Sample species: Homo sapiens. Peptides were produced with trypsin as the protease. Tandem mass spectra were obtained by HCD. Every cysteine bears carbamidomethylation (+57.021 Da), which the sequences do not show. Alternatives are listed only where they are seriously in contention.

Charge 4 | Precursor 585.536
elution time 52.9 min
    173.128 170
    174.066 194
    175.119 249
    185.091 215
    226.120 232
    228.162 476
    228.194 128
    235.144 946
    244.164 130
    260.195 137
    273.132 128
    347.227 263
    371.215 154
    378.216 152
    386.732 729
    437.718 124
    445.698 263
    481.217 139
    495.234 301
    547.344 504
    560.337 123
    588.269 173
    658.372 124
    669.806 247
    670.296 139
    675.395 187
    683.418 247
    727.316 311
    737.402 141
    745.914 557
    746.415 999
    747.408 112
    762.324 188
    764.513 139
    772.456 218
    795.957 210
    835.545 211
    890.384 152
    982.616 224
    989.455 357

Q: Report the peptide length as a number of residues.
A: Its length is 20 residues.

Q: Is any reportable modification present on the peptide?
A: No, nothing to report.

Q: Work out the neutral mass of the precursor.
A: 2338.115 Da [(m/z − 1.00728) × 4].

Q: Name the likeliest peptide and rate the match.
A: {"DPAGHFHQVWYDNPQSISLK": "99%"}

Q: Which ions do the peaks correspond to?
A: 185.091 a2 | 226.120 internal PQ | 260.195 y2 | 347.227 y3 | 378.216 y7-NH3(2+) | 386.732 y7(2+) | 445.698 b8(2+) | 495.234 b9(2+) | 547.344 y5 | 588.269 b10(2+) | 658.372 y6-NH3 | 669.806 b11(2+) | 675.395 y6 | 727.316 b12(2+) | 762.324 b7 | 772.456 y7 | 890.384 b8 | 989.455 b9

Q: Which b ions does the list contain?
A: b7, b8, b9, b10, b11 and b12.

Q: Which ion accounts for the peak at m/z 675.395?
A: m/z 675.395 is y6: the last 6 residues (QSISLK), charge 1+.

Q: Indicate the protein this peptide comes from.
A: Di-N-acetylchitobiase (CTBS, Q01459), residues 320 to 339.

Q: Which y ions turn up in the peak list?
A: y2, y3, y5, y6 and y7.